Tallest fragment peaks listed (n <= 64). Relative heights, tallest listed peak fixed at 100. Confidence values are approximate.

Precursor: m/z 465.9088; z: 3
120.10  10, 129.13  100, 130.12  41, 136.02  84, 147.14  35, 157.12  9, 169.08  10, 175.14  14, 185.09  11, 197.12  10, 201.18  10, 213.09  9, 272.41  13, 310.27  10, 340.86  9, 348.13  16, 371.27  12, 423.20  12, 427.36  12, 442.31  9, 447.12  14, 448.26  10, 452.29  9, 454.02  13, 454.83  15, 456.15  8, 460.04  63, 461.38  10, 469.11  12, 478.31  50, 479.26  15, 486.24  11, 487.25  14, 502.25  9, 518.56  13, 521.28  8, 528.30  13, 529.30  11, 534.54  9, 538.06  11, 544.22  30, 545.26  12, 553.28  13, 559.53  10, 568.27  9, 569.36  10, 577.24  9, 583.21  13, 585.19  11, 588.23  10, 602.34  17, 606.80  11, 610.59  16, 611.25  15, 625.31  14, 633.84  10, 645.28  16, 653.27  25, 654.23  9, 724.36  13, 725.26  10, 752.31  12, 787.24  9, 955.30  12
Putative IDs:
  ETEKDRVDIYK	99%
Elemental formula: C60H98N16O22; Error: +0.3 ppm; Intensity explained: 41%; Cleavages seen: 5 of 10; Protein match: Csl4 (Csl4, Q9VKJ4); Protein positions: 114-124; Taxon: Drosophila melanogaster; Residues the ladder does not order: T2-K4, D5-D8
Assigned peaks:
120.10  10 <unassigned>, 129.13  100 <y1-H2O>, 130.12  41 <unassigned>, 136.02  84 <imm Y>, 147.14  35 <y1>, 157.12  9 <unassigned>, 169.08  10 <unassigned>, 175.14  14 <unassigned>, 185.09  11 <unassigned>, 197.12  10 <unassigned>, 201.18  10 <unassigned>, 213.09  9 <b2-H2O>, 272.41  13 <unassigned>, 310.27  10 <y2>, 340.86  9 <unassigned>, 348.13  16 <unassigned>, 371.27  12 <unassigned>, 423.20  12 <y3>, 427.36  12 <unassigned>, 442.31  9 <unassigned>, 447.12  14 <unassigned>, 448.26  10 <unassigned>, 452.29  9 <unassigned>, 454.02  13 <unassigned>, 454.83  15 <y7++>, 456.15  8 <unassigned>, 460.04  63 <p-H2O+++>, 461.38  10 <unassigned>, 469.11  12 <unassigned>, 478.31  50 <b8-H2O++>, 479.26  15 <unassigned>, 486.24  11 <unassigned>, 487.25  14 <b8++>, 502.25  9 <unassigned>, 518.56  13 <unassigned>, 521.28  8 <y4-NH3>, 528.30  13 <unassigned>, 529.30  11 <unassigned>, 534.54  9 <unassigned>, 538.06  11 <unassigned>, 544.22  30 <b9++>, 545.26  12 <unassigned>, 553.28  13 <unassigned>, 559.53  10 <unassigned>, 568.27  9 <unassigned>, 569.36  10 <unassigned>, 577.24  9 <unassigned>, 583.21  13 <unassigned>, 585.19  11 <unassigned>, 588.23  10 <unassigned>, 602.34  17 <unassigned>, 606.80  11 <unassigned>, 610.59  16 <unassigned>, 611.25  15 <unassigned>, 625.31  14 <unassigned>, 633.84  10 <y10++>, 645.28  16 <unassigned>, 653.27  25 <unassigned>, 654.23  9 <unassigned>, 724.36  13 <unassigned>, 725.26  10 <unassigned>, 752.31  12 <unassigned>, 787.24  9 <unassigned>, 955.30  12 <unassigned>

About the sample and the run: Species in the dataset: Drosophila melanogaster and Homo sapiens. Digestion was done with trypsin. Recorded on Orbitrap Fusion. The fragment scans are low resolution (about ±0.5 m/z).